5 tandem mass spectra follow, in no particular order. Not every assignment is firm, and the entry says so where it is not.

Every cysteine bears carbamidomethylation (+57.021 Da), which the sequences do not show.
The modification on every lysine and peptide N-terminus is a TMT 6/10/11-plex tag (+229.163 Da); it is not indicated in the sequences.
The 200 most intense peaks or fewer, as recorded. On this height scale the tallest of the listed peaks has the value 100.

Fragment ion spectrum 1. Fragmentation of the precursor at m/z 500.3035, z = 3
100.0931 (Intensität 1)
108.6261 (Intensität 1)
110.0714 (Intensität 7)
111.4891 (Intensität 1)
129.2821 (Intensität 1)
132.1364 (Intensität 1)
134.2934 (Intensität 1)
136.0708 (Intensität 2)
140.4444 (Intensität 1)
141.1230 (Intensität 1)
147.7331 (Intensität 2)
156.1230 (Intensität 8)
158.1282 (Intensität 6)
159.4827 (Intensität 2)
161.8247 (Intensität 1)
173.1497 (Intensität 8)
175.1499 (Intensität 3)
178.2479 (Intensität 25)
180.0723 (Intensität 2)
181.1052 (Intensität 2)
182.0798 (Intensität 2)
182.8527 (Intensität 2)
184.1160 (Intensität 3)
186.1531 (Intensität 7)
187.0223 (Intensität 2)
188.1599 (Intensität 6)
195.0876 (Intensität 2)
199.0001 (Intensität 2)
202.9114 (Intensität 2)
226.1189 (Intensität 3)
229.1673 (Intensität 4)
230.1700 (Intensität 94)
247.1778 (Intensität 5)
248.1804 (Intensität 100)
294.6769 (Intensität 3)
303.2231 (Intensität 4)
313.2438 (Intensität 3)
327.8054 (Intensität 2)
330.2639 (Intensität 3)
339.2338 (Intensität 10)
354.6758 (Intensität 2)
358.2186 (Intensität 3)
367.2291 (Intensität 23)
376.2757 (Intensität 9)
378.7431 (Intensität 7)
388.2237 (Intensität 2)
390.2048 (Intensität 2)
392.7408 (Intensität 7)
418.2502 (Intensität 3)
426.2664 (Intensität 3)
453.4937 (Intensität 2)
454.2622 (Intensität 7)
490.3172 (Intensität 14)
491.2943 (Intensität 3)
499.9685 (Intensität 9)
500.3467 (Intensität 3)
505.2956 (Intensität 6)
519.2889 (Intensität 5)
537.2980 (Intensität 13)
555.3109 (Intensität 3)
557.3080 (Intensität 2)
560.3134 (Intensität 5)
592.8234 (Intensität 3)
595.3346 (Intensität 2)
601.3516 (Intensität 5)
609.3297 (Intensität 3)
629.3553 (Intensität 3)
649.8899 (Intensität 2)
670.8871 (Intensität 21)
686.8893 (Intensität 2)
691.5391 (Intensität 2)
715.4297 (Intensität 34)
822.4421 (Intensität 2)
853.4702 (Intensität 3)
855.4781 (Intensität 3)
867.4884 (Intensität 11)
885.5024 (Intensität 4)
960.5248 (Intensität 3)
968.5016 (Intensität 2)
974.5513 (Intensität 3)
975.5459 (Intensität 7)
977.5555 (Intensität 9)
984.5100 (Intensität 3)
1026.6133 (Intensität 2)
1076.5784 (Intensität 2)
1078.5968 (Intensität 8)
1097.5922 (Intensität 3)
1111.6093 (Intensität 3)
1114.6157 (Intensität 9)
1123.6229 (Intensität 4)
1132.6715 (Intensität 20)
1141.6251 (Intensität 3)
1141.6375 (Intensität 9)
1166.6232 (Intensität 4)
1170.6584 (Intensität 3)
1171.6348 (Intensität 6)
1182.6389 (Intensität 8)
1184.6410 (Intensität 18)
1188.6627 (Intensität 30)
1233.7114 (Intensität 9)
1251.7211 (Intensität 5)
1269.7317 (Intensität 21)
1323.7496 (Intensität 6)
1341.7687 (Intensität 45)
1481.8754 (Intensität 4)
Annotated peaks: no ion series assigned
Peptide matches: unidentified

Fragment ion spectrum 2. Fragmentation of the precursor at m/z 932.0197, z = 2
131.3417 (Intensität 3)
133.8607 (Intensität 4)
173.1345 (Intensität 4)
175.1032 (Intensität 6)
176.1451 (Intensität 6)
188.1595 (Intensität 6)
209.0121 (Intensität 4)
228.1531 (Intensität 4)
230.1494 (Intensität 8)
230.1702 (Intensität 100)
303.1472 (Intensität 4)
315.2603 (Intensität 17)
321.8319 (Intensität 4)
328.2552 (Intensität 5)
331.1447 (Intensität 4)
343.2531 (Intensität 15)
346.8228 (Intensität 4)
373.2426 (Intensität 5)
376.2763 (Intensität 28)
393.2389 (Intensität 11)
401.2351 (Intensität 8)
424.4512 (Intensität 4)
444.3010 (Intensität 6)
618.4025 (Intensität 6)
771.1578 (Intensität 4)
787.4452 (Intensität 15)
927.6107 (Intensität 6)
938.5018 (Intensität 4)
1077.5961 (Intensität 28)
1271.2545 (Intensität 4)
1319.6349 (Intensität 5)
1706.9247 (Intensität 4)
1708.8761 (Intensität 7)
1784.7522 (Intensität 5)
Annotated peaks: no ion series assigned
Peptide matches: unassigned

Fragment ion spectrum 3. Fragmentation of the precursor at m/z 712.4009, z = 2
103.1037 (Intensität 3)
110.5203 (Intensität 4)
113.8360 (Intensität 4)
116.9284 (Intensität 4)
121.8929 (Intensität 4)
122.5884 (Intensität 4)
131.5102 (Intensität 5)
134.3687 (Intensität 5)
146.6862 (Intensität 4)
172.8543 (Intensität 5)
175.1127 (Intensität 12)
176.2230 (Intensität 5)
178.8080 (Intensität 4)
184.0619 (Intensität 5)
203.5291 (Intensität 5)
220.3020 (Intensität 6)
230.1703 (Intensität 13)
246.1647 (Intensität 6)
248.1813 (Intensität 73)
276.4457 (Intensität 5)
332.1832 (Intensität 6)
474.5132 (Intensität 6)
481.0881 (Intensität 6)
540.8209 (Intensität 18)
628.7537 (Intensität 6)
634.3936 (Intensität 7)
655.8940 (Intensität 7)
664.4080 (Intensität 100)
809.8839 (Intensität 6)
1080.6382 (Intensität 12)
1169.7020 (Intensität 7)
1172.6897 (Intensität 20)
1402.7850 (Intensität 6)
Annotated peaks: no ion series assigned
Peptide matches: no reliable match

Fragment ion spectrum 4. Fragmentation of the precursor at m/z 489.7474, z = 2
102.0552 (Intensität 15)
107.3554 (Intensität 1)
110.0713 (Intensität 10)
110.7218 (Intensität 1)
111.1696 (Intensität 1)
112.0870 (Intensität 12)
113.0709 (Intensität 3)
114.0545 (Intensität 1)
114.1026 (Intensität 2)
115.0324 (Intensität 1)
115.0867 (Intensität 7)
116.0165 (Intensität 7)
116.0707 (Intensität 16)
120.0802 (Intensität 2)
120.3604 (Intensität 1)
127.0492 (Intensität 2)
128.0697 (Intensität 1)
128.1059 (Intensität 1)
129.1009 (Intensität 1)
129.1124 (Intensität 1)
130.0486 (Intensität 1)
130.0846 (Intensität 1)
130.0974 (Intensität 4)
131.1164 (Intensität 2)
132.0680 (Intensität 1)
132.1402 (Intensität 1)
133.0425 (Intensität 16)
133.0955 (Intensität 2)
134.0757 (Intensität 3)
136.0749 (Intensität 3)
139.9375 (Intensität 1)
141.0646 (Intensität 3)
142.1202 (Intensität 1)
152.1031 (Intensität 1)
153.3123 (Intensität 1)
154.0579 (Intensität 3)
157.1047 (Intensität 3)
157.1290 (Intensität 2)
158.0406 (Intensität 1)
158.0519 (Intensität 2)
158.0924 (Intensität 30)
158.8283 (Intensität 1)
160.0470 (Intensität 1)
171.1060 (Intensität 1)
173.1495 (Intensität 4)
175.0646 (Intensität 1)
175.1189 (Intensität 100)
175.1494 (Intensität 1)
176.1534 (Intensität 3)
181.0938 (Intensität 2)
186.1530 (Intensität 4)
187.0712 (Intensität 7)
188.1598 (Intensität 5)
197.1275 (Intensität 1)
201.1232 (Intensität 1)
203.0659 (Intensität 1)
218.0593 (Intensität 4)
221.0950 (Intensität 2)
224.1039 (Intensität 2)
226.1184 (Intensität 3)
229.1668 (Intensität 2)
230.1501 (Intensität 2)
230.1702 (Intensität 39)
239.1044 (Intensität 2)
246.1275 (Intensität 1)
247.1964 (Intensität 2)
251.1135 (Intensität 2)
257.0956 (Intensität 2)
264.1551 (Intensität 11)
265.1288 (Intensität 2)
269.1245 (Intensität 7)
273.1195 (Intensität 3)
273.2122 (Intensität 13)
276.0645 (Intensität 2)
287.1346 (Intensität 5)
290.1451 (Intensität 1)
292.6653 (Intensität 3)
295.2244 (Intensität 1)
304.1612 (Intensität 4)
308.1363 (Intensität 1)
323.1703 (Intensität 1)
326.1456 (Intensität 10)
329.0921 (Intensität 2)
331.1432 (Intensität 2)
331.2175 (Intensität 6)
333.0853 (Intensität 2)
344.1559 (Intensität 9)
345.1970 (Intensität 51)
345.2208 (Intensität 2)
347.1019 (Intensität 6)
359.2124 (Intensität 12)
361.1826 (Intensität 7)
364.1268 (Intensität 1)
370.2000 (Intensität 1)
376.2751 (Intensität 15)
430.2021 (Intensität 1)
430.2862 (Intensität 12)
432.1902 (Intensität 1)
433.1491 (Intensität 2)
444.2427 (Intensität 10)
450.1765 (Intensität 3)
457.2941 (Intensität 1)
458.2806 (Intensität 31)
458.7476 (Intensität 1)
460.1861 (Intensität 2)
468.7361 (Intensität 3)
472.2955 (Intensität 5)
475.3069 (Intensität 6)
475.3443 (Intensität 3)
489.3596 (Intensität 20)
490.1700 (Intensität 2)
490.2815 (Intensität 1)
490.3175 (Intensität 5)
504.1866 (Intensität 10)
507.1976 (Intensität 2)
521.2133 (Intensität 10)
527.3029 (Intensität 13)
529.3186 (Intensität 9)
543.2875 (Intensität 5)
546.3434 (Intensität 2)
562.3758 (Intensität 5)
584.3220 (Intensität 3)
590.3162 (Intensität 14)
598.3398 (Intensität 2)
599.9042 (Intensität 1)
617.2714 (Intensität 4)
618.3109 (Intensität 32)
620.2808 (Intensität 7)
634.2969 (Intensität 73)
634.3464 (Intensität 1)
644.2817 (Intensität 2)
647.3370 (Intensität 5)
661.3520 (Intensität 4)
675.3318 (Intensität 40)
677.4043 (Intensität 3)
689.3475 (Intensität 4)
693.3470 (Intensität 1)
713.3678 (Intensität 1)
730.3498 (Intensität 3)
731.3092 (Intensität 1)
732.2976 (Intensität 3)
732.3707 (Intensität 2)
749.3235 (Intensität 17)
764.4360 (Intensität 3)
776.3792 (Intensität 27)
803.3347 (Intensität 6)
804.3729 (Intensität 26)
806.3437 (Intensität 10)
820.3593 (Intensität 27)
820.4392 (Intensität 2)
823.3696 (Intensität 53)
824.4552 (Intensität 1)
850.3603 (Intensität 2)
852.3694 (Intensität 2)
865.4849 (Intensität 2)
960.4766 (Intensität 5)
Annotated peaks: no ion series assigned
Peptide matches: not identified

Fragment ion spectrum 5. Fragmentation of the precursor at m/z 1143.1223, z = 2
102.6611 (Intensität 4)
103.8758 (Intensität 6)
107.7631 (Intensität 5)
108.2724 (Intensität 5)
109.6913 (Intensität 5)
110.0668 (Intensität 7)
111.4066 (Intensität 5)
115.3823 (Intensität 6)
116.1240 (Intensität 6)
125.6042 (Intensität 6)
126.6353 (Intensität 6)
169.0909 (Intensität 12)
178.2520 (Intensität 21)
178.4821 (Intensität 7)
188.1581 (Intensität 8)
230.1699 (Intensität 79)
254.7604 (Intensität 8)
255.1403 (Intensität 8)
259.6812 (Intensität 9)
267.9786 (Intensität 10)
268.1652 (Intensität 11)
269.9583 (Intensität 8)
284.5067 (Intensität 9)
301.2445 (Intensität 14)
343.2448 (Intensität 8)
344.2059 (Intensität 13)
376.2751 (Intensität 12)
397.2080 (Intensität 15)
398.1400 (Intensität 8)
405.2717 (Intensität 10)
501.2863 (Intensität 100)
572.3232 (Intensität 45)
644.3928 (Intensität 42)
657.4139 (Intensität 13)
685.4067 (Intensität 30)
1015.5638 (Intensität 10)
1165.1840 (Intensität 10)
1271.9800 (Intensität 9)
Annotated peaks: no ion series assigned
Peptide matches: none found

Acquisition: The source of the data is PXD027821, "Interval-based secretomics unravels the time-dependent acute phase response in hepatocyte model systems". Taxonomy: Homo sapiens. Secretomes dried, processed by SP3, digested with trypsin/LysC, TMT-labelled, pooled, high-pH reversed-phase fractionated into 8 fractions; nanoLC C18 50 cm, DDA on Q Exactive Plus or Orbitrap Fusion Lumos. enzyme=trypsin.